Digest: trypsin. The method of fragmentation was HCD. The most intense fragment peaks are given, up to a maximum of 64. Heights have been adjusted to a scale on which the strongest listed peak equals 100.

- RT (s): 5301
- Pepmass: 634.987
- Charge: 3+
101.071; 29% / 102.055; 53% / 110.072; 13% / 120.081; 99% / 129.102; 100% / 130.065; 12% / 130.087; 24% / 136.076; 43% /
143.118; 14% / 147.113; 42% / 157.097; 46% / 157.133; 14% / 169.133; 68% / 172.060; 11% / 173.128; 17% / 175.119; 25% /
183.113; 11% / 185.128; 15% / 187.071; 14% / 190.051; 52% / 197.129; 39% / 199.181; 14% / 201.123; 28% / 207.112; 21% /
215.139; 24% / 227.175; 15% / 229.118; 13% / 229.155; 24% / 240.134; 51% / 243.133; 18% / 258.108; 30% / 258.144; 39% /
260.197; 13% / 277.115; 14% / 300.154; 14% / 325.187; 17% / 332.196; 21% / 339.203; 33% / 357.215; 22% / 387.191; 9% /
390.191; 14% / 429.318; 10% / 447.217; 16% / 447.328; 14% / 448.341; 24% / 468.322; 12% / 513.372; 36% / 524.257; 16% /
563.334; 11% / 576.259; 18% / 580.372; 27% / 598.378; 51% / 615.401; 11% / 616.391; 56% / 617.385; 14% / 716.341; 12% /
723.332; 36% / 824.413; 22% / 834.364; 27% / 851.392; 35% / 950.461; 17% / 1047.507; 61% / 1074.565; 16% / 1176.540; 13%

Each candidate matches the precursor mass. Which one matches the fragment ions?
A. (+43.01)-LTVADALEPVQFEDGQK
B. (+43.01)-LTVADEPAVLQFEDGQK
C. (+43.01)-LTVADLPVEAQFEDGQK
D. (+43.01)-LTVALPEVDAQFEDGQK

A = (+43.01)-LTVADALEPVQFEDGQK.

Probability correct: 99%
Peak labels:
- 147.11: y1
- 332.20: y3
- 447.22: y4
- 576.26: y5
- 723.33: y6
- 851.39: y7
- 950.46: y8
- 1047.51: y9
- 524.26: y9^2
- 1176.54: y10
- 157.10: b1
- 258.14: b2
- 357.22: b3
- 130.09: y1-NH3
- 834.36: y7-NH3
- 240.13: b2-H2O
- 339.20: b3-H2O
- 129.10: a1
- 157.13: internal AL-CO
- 169.13: internal PV-CO
- 173.13: internal TV-CO
- 183.11: internal TV-H2O
- 185.13: internal AL
- 187.07: internal AD
- 197.13: internal PV
- 201.12: internal TV
- 215.14: internal LE-CO
- 243.13: internal LE
- 258.11: internal ADA
- 300.15: internal DAL
- 325.19: internal PVQ
- 101.07: imm. Q
- 102.06: imm. E
- 120.08: imm. F